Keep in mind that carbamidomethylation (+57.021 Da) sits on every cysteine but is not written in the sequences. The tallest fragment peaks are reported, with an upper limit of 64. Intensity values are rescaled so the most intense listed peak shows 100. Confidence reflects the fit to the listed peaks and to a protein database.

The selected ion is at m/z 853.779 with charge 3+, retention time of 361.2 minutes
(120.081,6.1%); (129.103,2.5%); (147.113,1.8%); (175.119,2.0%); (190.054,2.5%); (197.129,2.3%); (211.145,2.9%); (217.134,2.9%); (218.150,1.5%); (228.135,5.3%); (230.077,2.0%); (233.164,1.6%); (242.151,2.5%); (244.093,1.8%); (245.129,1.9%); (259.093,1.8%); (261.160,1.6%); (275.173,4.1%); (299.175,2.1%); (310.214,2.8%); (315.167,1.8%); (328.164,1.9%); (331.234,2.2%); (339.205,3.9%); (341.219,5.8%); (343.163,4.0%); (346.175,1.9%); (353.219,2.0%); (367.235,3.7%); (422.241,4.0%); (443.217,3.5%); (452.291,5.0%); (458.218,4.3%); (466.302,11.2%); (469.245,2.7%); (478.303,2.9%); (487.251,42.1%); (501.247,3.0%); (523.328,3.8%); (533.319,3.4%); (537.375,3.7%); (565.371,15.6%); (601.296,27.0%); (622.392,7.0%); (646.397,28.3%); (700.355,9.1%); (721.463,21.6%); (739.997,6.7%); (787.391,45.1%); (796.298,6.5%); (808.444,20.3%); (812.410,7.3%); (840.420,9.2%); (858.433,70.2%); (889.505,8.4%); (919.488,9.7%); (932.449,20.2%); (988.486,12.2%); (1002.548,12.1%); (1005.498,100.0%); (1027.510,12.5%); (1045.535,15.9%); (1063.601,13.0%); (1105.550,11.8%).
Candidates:
1. VGVPVLGVVENMSSSVFASVNPDGAK - 99%
PTMs: none | Formula: C112H183N29O37S | Cleavages seen: 14 of 25 | Protein match: Cytosolic Fe-S cluster assembly factor NUBP1 homolog (BN1205_080110, V5BD76) | Position in protein: 325-350 | Taxon: Toxoplasma gondii | Precursor neutral mass: 2558.315 Da | Residues the ladder does not order: V1-P4, V9-V16, P22-D23
What each peak is:
(120.081,6.1%) <imm. F>; (129.103,2.5%) <a2>; (147.113,1.8%) <y1>; (175.119,2.0%) <unknown>; (190.054,2.5%) <unknown>; (197.129,2.3%) <int VP>; (211.145,2.9%) <unknown>; (217.134,2.9%) <unknown>; (218.150,1.5%) <y2>; (228.135,5.3%) <unknown>; (230.077,2.0%) <unknown>; (233.164,1.6%) <unknown>; (242.151,2.5%) <unknown>; (244.093,1.8%) <int EN>; (245.129,1.9%) <unknown>; (259.093,1.8%) <unknown>; (261.160,1.6%) <unknown>; (275.173,4.1%) <y3>; (299.175,2.1%) <unknown>; (310.214,2.8%) <int PVL>; (315.167,1.8%) <unknown>; (328.164,1.9%) <unknown>; (331.234,2.2%) <unknown>; (339.205,3.9%) <unknown>; (341.219,5.8%) <unknown>; (343.163,4.0%) <int VEN>; (346.175,1.9%) <unknown>; (353.219,2.0%) <b4>; (367.235,3.7%) <int PVLG>; (422.241,4.0%) <unknown>; (443.217,3.5%) <unknown>; (452.291,5.0%) <b5>; (458.218,4.3%) <unknown>; (466.302,11.2%) <int PVLGV>; (469.245,2.7%) <y5-H2O>; (478.303,2.9%) <unknown>; (487.251,42.1%) <y5>; (501.247,3.0%) <unknown>; (523.328,3.8%) <unknown>; (533.319,3.4%) <unknown>; (537.375,3.7%) <a6>; (565.371,15.6%) <b6>; (601.296,27.0%) <y6>; (622.392,7.0%) <b7>; (646.397,28.3%) <unknown>; (700.355,9.1%) <y7>; (721.463,21.6%) <b8>; (739.997,6.7%) <unknown>; (787.391,45.1%) <y8>; (796.298,6.5%) <unknown>; (808.444,20.3%) <unknown>; (812.410,7.3%) <unknown>; (840.420,9.2%) <y9-H2O>; (858.433,70.2%) <y9>; (889.505,8.4%) <unknown>; (919.488,9.7%) <unknown>; (932.449,20.2%) <unknown>; (988.486,12.2%) <y10-NH3>; (1002.548,12.1%) <unknown>; (1005.498,100.0%) <y10>; (1027.510,12.5%) <unknown>; (1045.535,15.9%) <unknown>; (1063.601,13.0%) <unknown>; (1105.550,11.8%) <unknown>.

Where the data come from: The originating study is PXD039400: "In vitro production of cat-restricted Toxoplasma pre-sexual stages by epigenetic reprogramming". Species listed for the study: Homo sapiens and Toxoplasma gondii RH. Sample details: strain: RH AP2XII-1 mAID / AP2XI-2 mAID; material: infected human foreskin fibroblast cells; genotype: AP2XII-1 and AP2XI-2 conditional double knockdown (auxin-inducible degron); treatment: indole-3-acetic acid (AP2 depletion); time: 48 h; medium: DMEM with 10% fetal bovine serum. The digest was prepared with trypsin. Measurements were performed with Q Exactive HF as the instrument.